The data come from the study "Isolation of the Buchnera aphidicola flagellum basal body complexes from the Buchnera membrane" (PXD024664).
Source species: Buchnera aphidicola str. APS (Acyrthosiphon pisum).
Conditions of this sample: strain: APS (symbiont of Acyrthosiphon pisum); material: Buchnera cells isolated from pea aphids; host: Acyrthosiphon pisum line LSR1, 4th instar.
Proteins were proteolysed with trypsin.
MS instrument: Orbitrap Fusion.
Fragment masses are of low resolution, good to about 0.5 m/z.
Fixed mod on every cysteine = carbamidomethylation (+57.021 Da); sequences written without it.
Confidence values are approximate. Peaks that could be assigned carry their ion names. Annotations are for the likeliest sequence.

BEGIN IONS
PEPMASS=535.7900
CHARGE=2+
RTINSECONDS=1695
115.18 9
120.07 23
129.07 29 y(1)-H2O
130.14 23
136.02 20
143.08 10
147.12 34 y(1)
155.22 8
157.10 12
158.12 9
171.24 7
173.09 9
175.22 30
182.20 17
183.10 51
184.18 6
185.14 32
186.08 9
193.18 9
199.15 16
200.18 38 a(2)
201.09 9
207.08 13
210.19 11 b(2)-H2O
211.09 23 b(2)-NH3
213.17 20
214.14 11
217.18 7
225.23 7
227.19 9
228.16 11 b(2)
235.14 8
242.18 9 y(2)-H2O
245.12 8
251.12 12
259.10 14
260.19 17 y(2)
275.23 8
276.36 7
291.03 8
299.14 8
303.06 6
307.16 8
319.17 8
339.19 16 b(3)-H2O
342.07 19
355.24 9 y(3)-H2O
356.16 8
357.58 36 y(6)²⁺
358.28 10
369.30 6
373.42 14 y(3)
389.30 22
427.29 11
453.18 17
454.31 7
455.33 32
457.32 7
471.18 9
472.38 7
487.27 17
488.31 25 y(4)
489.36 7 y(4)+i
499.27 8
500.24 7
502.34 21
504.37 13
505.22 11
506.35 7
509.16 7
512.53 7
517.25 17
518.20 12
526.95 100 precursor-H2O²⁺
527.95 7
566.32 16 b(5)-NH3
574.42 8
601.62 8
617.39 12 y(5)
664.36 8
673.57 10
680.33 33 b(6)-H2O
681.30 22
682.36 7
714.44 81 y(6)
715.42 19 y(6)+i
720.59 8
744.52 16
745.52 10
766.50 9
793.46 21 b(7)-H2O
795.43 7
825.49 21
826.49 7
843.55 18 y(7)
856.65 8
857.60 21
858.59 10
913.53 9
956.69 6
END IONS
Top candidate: QVEPEDLIK
Probability correct: 99%
Mods: none; Chemical formula: C47H79N11O17; Backbone bonds with an ion: 7 of 8; From protein: ATP-dependent Clp protease ATP-binding subunit ClpX (clpX, P57548); Protein positions: 294-302; Neutral mass: 1069.565 Da